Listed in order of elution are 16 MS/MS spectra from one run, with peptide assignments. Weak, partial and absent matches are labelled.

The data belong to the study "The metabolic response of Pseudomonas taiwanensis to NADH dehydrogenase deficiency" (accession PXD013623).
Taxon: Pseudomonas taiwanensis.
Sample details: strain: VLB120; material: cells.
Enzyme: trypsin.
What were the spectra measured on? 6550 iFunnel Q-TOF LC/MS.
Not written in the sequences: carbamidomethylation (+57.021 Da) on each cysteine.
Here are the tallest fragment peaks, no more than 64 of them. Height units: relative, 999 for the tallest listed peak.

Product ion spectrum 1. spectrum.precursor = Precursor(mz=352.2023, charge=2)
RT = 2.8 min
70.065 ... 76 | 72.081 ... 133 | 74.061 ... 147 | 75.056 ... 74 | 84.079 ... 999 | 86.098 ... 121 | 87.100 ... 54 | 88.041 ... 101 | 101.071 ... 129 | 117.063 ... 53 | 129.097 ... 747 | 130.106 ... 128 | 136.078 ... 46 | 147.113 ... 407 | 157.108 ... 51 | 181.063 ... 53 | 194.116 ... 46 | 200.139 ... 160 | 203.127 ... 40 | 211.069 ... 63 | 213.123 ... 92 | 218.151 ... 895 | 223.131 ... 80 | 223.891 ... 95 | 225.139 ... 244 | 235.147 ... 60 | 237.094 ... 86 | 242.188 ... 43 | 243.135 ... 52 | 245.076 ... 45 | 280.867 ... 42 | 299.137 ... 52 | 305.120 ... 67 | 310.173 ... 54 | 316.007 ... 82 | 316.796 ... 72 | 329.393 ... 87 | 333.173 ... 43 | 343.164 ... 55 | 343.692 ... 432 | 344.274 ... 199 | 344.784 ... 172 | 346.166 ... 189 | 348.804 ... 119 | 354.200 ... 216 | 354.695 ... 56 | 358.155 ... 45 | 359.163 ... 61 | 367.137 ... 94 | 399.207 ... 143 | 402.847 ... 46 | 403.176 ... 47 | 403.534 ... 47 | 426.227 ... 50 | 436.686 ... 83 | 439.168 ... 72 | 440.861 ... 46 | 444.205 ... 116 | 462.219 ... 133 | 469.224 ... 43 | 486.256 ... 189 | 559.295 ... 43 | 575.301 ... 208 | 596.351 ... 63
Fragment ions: no ion series assigned
What it could be: no peptide assigned

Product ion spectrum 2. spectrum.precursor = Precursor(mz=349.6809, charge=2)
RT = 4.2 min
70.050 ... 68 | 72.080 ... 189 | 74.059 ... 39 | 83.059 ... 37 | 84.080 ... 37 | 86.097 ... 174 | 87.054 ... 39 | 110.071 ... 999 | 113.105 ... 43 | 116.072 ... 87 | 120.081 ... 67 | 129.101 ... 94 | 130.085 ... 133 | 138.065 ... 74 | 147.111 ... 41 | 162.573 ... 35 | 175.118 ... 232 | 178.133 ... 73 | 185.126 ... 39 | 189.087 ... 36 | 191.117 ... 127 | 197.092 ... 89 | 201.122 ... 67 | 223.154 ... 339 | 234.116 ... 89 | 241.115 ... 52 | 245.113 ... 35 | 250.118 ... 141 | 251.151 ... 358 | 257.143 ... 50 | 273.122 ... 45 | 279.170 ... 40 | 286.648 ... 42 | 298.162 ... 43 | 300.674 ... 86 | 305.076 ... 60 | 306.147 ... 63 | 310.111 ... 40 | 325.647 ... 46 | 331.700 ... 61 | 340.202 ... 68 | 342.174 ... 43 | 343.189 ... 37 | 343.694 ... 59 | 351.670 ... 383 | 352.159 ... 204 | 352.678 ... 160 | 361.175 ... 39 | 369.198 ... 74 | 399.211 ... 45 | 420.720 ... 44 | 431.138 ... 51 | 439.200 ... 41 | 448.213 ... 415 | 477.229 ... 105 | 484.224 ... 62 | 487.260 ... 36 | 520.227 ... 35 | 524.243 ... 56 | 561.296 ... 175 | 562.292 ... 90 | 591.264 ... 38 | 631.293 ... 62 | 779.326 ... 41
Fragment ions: no ion series assigned
What it could be: no peptide assigned

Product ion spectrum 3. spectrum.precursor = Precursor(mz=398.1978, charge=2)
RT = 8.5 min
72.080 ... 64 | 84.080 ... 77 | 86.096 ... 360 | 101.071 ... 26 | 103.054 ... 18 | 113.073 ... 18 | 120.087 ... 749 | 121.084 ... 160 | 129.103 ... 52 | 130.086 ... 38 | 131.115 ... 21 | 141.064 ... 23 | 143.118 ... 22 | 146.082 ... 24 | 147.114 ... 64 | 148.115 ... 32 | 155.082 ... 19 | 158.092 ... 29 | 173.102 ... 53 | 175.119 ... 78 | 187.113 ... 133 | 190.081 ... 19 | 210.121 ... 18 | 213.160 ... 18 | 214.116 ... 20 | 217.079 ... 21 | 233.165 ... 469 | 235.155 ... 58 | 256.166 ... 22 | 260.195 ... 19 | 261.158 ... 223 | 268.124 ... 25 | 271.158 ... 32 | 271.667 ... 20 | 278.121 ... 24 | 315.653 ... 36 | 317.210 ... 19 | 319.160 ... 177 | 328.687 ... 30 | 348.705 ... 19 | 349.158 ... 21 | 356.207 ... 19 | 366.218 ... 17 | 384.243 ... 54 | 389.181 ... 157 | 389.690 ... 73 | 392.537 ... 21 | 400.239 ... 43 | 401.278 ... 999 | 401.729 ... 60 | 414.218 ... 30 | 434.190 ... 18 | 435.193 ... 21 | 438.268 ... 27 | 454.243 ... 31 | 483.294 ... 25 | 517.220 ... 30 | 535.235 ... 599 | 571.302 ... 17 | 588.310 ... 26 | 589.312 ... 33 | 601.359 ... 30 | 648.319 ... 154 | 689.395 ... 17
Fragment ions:
imm K-NH3: 84.080
imm L/I: 86.096
y1-H2O: 129.103
y1-NH3: 130.086
y1: 147.114
a2: 233.165
b2: 261.158
y5++: 268.124
y6-H2O++: 315.653
y3: 319.160
p-NH3++: 389.690
y4: 434.190
y5-H2O: 517.220
y5: 535.235
y6: 648.319
What it could be:
- FLTDGDK (confidence 85%)
- another sequence or form (confidence 15%)
Intensity explained: 41% | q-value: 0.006 | Residues whose order the peaks leave open: G5-D6

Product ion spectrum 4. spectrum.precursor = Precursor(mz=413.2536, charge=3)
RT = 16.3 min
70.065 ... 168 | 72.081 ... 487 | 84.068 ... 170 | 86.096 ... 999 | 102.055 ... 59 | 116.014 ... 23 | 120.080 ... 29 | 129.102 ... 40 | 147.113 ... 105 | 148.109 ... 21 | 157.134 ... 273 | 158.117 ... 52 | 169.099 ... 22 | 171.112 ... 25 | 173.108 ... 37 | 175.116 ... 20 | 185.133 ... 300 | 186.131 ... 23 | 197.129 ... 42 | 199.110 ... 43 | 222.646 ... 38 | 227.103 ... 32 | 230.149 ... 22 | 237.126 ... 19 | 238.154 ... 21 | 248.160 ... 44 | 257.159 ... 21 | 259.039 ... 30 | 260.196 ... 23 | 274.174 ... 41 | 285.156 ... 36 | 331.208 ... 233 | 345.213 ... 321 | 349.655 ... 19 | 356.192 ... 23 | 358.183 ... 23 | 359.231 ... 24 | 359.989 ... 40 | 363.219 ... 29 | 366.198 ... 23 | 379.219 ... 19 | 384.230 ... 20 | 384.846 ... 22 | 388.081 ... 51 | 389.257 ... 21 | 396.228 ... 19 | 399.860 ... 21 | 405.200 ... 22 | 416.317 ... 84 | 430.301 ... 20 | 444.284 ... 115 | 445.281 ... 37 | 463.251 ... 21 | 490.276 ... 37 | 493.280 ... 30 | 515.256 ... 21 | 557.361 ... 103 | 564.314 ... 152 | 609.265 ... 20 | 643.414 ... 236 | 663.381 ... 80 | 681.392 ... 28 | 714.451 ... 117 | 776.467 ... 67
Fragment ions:
imm P: 70.065
imm V: 72.081
imm L/I: 86.096
a1: 102.055
y1-H2O: 129.102
y1: 147.113
int AV: 171.112
y3++: 173.108
int VP: 197.129
b4-NH3++: 199.110
y4++: 222.646
y2-H2O: 230.149
y2: 248.160
y3: 345.213
b4-H2O: 396.228
y4: 444.284
b5-H2O: 493.280
y5: 557.361
b6-H2O: 564.314
b7-H2O: 663.381
b7: 681.392
b8-H2O: 776.467
What it could be:
- EGVKPAVIVPTK (confidence 85%)
- another sequence or form (confidence 15%)
Intensity explained: 56% | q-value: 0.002 | Residues whose order the peaks leave open: E1-V7

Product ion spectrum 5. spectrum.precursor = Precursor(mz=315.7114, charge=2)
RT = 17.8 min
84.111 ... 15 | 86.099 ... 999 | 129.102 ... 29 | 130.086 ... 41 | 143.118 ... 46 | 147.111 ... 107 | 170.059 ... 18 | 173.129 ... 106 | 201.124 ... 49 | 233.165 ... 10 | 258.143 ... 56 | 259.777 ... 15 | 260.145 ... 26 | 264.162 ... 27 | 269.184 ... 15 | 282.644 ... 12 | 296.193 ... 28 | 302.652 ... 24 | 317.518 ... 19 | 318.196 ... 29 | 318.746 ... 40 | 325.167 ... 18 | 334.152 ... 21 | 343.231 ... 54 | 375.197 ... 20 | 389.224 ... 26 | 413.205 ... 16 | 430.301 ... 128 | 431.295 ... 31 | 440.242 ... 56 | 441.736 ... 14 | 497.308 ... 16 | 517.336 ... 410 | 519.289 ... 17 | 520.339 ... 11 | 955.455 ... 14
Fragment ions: no ion series assigned
What it could be: unknown

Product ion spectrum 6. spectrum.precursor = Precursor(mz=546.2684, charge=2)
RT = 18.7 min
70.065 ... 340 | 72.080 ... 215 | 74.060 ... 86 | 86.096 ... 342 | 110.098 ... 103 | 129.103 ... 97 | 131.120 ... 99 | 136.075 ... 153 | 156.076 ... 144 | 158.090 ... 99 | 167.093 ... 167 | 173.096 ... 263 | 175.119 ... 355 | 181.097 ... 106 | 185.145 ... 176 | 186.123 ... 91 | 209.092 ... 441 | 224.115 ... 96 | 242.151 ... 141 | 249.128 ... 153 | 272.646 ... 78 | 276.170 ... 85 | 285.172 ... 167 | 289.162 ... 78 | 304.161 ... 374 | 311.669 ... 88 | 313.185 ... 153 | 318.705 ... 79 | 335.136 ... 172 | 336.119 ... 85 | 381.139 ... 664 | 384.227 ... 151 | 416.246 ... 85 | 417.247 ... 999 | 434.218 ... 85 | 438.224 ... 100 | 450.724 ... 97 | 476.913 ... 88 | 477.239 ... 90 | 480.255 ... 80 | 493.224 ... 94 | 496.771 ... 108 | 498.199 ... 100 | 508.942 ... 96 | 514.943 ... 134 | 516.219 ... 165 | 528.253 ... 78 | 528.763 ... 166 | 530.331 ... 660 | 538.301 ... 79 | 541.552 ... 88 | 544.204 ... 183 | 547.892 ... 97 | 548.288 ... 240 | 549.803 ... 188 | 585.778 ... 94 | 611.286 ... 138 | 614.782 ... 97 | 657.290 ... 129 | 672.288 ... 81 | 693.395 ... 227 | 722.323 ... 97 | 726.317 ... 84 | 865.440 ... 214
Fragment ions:
imm P: 70.065
imm L/I: 86.096
imm Y: 136.075
y1-NH3: 158.090
y1: 175.119
b2-H2O: 209.092
y2: 304.161
int GDY: 336.119
b4-H2O: 381.139
y3: 417.247
y4: 530.331
b5-H2O: 544.204
b6-H2O: 657.290
y5: 693.395
y7: 865.440
What it could be:
- EPGDYLIER (confidence 98%)
Intensity explained: 47% | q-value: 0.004 | Residues whose order the peaks leave open: E1-P2, G3-D4

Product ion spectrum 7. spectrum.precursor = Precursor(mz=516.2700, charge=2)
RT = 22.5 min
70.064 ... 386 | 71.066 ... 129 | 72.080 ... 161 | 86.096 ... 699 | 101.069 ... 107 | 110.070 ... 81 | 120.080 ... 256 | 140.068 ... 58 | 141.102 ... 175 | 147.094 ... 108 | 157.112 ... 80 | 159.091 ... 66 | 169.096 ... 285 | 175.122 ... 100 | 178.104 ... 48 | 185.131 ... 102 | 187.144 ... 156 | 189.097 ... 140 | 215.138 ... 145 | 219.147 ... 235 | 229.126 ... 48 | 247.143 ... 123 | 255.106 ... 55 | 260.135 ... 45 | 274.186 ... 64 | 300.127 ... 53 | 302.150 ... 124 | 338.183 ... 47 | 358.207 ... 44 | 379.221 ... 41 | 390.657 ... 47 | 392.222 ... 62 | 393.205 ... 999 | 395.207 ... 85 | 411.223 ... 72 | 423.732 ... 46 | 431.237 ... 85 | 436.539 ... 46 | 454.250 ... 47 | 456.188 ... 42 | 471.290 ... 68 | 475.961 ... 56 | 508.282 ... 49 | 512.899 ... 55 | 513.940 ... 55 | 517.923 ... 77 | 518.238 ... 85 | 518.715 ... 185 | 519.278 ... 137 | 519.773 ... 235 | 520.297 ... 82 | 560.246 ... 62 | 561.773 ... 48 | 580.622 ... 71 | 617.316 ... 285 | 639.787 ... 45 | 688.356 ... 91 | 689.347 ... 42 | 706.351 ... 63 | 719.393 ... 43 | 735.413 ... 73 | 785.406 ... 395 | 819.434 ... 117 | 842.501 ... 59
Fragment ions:
imm P: 70.064
imm V: 72.080
imm F: 120.080
imm W: 159.091
y1: 175.122
a2: 219.147
y2-NH3: 229.126
b2: 247.143
y7++: 393.205
y4: 431.237
y5: 617.316
y6: 688.356
y7: 785.406
What it could be:
- FVPAWGQAR (confidence 85%)
- another sequence or form (confidence 15%)
Intensity explained: 40% | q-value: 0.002 | Residues whose order the peaks leave open: F1-V2, G6-A8

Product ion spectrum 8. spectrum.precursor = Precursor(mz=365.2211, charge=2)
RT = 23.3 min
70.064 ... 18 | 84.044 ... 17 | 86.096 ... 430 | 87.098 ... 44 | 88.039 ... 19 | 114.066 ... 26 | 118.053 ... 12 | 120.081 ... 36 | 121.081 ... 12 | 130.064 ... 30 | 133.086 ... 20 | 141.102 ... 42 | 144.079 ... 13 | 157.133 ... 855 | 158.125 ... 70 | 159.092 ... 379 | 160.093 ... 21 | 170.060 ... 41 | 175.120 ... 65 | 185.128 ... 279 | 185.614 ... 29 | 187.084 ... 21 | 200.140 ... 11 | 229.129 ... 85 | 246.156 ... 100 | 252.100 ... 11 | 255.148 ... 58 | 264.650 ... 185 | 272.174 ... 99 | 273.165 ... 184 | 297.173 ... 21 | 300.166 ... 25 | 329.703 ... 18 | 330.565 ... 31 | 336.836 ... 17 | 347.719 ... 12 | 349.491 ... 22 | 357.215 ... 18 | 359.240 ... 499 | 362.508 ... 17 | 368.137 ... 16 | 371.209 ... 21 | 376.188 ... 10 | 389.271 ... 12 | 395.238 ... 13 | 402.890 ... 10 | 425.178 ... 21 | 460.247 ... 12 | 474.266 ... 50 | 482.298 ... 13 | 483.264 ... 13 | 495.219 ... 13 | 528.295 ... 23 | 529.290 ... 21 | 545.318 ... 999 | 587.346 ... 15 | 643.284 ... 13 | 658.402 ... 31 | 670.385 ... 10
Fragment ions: no ion series assigned
What it could be: unassigned

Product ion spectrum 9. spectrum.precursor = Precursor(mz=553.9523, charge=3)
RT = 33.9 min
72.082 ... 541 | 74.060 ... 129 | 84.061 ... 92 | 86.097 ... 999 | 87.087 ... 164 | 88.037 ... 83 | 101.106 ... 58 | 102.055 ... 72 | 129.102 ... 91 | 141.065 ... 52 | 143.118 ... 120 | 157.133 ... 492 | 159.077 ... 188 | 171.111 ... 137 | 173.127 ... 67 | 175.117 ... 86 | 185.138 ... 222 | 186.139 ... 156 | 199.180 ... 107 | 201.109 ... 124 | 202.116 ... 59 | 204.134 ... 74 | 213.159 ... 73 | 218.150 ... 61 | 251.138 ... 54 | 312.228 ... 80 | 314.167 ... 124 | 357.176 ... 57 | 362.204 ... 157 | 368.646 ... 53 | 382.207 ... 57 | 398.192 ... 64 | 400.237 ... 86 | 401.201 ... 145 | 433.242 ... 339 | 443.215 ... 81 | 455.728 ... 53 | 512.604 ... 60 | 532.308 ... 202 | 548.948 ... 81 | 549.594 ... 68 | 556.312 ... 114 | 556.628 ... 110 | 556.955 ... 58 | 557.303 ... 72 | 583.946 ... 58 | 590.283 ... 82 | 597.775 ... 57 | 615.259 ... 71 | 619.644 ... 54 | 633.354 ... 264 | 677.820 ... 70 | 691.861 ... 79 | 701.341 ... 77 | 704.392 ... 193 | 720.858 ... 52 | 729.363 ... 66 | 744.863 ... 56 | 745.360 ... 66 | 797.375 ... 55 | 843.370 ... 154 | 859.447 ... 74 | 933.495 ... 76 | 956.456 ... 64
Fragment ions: no ion series assigned
What it could be: no peptide assigned

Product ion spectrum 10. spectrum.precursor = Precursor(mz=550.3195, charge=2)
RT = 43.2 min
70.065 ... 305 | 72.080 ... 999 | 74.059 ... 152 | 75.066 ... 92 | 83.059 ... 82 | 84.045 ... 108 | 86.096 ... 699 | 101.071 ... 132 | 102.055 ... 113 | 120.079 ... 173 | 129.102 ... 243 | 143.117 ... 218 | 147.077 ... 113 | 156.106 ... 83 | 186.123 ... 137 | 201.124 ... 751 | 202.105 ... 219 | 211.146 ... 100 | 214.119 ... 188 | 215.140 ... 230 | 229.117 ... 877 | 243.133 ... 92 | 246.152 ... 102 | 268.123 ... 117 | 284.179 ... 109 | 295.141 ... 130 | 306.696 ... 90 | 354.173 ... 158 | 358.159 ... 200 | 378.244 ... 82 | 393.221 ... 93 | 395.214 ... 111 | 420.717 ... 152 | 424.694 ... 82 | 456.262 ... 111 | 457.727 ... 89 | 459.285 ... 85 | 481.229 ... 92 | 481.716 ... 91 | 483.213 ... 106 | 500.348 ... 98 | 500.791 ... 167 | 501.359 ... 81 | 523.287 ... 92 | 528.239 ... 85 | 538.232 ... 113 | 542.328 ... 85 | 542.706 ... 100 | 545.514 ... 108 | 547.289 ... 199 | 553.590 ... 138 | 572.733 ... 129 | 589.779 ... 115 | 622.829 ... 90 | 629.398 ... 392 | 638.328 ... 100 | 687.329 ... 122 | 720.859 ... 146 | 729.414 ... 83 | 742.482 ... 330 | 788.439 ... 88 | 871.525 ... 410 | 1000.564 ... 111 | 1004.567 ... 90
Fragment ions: no ion series assigned
What it could be: no peptide assigned

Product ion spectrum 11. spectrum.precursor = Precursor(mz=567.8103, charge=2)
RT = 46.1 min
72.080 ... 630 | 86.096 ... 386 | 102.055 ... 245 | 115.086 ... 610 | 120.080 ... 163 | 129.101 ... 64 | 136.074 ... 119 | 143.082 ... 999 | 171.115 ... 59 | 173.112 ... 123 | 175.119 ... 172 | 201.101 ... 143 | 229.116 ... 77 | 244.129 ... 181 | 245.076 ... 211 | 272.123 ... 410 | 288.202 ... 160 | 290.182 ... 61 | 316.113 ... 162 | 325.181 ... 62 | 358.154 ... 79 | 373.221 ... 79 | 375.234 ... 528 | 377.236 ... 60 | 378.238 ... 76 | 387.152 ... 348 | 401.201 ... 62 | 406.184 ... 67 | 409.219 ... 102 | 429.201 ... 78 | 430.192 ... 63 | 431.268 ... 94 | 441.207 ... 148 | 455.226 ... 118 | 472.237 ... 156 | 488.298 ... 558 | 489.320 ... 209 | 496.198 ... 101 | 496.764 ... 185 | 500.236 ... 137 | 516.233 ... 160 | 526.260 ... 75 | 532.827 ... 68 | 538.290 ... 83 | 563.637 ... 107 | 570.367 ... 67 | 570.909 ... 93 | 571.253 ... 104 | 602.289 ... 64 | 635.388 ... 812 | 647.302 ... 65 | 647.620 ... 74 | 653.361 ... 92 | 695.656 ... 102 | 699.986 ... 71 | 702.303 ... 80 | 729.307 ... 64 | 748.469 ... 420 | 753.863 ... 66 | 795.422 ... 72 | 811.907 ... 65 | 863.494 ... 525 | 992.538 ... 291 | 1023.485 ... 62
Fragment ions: no ion series assigned
What it could be: unknown

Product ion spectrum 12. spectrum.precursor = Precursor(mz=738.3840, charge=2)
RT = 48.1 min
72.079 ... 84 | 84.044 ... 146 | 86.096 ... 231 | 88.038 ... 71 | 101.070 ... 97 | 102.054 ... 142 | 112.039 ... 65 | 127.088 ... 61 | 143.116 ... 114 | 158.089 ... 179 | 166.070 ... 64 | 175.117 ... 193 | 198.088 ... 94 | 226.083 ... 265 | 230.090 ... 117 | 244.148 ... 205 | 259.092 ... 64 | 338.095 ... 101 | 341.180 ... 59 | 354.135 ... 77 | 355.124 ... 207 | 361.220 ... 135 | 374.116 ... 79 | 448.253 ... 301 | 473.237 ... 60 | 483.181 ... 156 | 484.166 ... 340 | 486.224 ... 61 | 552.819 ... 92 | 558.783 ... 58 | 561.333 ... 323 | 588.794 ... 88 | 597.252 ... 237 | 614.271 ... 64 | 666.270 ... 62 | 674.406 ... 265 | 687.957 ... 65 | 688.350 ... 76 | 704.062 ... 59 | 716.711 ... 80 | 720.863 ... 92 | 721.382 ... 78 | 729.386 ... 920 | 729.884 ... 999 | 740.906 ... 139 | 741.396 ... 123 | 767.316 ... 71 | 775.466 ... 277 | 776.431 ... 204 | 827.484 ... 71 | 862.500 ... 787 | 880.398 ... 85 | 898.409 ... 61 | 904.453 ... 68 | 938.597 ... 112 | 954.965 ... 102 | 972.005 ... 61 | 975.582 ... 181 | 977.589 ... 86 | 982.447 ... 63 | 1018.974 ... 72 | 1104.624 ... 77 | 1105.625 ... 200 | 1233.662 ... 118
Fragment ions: no ion series assigned
What it could be: unidentified

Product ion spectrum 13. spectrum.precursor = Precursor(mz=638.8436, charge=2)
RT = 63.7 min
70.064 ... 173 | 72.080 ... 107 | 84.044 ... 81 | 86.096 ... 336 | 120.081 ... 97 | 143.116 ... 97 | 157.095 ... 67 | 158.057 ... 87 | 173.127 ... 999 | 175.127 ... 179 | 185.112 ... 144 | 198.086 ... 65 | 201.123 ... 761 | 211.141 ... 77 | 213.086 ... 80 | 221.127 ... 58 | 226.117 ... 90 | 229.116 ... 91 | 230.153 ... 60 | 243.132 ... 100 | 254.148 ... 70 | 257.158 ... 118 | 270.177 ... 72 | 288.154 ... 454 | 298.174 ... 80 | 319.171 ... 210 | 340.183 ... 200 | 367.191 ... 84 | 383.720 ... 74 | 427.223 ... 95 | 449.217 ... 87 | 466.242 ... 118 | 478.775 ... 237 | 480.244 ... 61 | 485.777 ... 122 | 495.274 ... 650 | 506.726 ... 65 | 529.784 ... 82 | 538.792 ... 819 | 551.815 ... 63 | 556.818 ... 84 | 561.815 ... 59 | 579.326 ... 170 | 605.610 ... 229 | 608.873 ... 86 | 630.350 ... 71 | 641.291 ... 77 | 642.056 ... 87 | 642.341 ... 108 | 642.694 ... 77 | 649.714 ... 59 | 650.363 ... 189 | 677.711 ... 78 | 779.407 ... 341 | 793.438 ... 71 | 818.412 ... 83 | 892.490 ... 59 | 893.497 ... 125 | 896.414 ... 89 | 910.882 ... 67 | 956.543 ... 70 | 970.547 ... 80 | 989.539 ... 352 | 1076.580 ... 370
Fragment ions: no ion series assigned
What it could be: none found

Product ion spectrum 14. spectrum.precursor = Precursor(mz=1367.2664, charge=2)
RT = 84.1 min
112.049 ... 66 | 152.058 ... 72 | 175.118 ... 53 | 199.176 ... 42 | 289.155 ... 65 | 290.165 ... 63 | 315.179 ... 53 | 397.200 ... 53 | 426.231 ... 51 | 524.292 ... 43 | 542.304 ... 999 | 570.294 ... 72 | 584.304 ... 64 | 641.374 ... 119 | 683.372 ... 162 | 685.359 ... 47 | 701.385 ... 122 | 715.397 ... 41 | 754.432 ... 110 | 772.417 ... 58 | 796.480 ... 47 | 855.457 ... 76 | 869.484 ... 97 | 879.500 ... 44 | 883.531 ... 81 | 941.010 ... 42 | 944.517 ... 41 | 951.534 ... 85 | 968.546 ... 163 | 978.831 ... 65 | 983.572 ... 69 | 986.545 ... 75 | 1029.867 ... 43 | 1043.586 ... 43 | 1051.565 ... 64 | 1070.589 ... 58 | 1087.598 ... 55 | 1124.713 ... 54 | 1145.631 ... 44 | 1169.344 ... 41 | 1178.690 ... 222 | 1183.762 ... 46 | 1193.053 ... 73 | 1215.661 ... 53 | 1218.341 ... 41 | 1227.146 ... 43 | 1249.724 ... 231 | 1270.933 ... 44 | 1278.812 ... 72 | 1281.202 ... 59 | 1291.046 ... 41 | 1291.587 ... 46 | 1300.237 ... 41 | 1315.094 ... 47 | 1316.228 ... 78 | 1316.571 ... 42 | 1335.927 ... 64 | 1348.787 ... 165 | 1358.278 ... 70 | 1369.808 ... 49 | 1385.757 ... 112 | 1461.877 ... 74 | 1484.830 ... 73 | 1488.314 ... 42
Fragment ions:
y1: 175.118
y5: 542.304
b7-H2O: 584.304
y6: 641.374
b8-H2O: 683.372
b8: 701.385
b9: 772.417
b10-H2O: 855.457
y8: 869.484
b11-H2O: 968.546
b11: 986.545
b12: 1087.598
y11: 1178.690
b14: 1215.661
y12: 1249.724
y13: 1348.787
p-H2O++: 1358.278
b16: 1385.757
y14: 1461.877
b17: 1484.830
What it could be:
- IATGSATVATITGAGIVAPVIDLVPGVNR (confidence 90%)
Intensity explained: 56% | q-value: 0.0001 | Residues whose order the peaks leave open: I1-V8, T10-I11, G13-A14, P19-I21, D22-L23, P25-N28

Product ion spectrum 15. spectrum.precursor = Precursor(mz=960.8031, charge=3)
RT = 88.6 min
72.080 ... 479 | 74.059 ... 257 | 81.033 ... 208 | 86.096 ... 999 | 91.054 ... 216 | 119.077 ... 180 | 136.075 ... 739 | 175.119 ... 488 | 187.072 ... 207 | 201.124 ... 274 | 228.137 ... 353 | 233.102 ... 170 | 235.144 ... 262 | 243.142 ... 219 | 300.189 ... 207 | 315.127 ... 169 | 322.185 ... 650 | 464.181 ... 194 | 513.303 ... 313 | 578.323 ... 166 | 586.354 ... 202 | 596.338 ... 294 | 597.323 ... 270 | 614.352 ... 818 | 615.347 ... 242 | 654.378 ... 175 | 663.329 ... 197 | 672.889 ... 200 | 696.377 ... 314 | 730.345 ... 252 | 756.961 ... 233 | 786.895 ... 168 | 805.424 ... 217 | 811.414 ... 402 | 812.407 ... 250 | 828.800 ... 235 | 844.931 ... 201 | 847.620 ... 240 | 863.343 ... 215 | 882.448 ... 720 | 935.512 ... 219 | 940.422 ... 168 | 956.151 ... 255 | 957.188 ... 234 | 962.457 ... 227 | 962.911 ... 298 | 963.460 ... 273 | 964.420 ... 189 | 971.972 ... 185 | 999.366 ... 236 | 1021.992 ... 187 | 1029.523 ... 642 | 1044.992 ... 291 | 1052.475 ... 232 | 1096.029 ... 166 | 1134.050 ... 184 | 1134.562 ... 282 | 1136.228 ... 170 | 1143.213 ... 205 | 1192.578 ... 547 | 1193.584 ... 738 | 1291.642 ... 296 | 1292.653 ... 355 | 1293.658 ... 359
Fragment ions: no ion series assigned
What it could be: not identified

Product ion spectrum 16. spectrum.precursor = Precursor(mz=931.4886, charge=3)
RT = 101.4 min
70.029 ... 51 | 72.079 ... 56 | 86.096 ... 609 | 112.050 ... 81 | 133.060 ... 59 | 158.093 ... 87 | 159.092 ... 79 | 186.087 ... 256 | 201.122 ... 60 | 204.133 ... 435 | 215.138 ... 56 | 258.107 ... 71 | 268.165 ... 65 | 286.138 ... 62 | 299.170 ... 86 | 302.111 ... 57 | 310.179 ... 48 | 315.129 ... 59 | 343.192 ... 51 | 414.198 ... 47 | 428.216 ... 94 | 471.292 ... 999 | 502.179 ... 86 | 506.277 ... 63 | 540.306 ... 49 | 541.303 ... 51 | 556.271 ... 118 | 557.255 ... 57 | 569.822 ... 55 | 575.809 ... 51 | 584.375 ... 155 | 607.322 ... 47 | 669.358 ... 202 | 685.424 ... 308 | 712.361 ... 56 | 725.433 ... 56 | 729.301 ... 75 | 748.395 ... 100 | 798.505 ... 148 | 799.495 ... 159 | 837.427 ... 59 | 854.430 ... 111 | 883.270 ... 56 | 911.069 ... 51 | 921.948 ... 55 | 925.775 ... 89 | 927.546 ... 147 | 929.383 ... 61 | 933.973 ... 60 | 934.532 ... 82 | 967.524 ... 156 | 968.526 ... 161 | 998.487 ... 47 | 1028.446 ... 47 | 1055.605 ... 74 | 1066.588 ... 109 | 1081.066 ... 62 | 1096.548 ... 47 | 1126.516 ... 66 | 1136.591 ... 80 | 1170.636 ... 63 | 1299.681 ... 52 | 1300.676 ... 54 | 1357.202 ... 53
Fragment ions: no ion series assigned
What it could be: none found
Some peaks fit a peptide that may have been co-isolated: NALEQLGQIVADQLENGAEITLPGIGK, charge 3, m/z 931.16; its peaks: b2 186.087, y2 204.133, b3 299.170, b4 428.216, y5 471.292, b5 556.271, y6 584.375, b6 669.358, y7 685.424, y8 798.505, y9 927.546, b9 967.524, y11 1055.605, b10 1066.588